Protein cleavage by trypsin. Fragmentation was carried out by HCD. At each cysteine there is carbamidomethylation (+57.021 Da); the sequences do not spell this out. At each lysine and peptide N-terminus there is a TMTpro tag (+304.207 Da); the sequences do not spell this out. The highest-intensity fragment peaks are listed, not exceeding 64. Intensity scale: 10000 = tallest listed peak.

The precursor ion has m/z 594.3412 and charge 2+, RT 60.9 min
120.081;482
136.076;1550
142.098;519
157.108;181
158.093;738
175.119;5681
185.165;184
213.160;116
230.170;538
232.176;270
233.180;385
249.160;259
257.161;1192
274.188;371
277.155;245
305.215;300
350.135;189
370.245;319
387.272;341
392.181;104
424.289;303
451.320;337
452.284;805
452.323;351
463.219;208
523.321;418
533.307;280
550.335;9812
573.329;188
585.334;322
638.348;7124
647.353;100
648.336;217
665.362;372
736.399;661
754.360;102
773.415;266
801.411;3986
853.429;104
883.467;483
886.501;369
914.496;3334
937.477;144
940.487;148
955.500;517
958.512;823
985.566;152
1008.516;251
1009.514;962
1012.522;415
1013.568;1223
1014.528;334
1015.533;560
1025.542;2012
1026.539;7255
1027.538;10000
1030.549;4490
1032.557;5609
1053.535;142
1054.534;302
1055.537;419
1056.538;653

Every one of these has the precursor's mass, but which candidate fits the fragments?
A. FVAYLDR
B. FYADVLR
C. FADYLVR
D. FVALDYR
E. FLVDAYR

(C)

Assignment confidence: 0.99
Fragment matches: [(550.335, "y4"), (638.348, "b3"), (175.119, "y1"), (801.411, "b4"), (914.496, "b5"), (136.076, "Y immonium"), (1013.568, "b6"), (257.161, "y2-NH3"), (452.284, "b1"), (158.093, "y1-NH3"), (736.399, "y6"), (120.081, "F immonium"), (523.321, "b2"), (665.362, "y5"), (274.188, "y2"), (886.501, "a5"), (387.272, "y3"), (585.334, "p-H2O++"), (370.245, "y3-NH3"), (424.289, "a1"), (305.215, "intact tag"), (533.307, "y4-NH3"), (773.415, "a4"), (249.160, "internal YL-CO"), (277.155, "internal YL"), (648.336, "y5-NH3"), (463.219, "internal ADYL"), (350.135, "internal ADY"), (185.165, "internal LV-CO"), (157.108, "y1-H2O"), (985.566, "a6"), (213.160, "internal LV"), (392.181, "internal DYL"), (647.353, "y5-H2O")]